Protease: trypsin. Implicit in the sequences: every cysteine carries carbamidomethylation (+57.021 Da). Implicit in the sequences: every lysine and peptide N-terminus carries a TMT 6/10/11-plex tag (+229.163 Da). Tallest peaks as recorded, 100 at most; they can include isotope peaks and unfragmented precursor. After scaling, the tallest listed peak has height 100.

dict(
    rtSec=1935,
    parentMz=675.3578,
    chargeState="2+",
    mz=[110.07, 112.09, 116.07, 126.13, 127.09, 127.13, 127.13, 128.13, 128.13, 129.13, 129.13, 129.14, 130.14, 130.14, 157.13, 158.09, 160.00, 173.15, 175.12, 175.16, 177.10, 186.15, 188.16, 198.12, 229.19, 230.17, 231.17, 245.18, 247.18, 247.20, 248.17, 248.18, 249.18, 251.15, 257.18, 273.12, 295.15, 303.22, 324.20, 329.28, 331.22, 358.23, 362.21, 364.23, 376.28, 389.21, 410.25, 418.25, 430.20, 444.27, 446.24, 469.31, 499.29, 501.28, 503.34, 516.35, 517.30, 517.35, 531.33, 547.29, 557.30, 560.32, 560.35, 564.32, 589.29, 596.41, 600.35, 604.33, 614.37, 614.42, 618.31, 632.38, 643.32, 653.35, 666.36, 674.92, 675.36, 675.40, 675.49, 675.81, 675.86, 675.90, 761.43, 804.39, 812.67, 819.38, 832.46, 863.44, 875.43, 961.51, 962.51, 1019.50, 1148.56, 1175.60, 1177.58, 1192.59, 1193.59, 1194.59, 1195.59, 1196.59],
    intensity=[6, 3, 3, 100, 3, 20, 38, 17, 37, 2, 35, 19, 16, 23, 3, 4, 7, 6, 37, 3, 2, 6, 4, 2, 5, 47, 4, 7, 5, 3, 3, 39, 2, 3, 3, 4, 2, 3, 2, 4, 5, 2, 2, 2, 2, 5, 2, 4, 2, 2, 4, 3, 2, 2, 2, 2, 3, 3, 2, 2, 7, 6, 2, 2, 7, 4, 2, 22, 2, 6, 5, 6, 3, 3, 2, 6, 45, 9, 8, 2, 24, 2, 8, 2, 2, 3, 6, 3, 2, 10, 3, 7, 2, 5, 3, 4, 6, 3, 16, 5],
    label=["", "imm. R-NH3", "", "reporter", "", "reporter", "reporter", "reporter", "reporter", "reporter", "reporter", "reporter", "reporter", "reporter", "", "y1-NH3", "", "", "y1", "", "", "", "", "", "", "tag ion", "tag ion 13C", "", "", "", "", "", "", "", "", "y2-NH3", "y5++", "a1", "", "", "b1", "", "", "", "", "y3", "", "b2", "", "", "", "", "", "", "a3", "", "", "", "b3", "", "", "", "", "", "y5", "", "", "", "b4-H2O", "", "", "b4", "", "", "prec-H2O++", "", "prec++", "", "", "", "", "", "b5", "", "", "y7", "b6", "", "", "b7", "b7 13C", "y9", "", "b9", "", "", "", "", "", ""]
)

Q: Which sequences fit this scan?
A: TSLTEAEVDR
Estimated probability: 99%
Lower-ranked matches: none in contention